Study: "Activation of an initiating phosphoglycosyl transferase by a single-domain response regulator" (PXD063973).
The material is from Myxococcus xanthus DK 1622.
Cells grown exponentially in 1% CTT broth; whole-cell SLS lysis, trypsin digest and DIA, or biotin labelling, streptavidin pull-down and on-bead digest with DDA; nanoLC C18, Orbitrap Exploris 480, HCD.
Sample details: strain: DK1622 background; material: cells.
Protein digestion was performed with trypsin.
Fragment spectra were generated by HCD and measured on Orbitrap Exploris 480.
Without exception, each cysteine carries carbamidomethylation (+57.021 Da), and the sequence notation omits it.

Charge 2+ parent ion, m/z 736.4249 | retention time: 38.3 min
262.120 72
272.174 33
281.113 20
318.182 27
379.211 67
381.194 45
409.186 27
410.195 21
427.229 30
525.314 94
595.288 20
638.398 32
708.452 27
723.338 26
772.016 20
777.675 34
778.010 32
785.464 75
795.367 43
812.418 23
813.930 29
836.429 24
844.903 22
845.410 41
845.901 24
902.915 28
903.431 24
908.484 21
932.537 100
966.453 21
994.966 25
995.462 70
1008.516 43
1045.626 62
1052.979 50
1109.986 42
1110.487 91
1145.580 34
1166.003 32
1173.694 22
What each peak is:
- y2 +PR, 272.174
- y5 +PGV, 525.314
- y6 +L, 638.398
- y7 +F, 785.464
- y8 +F, 932.537
- y9 +L, 1045.626
- y10 +Q, 1173.694
- b5, 427.229
- b5-NH3, 410.195
Call: LGGAQLFFLPGVPR
Assignment confidence: 0.99
Monoisotopic mass: 1470.8347 Da
Intensity explained: 30%
Protein match: CinA-like protein (MXAN_1438, Q1DCC8)
Protein's organism: Myxococcus xanthus
Order taken from the database: L1-A4, P10-V12, P13-R14
Probably mixed in: GFGFIAQDDGGADVFCHHTAIQTDGFR, charge 4, m/z 735.58; its peaks: b3 262.120, y3 379.211, b4 409.186, y5 595.288, y6 723.338, y7 836.429, y9 1008.516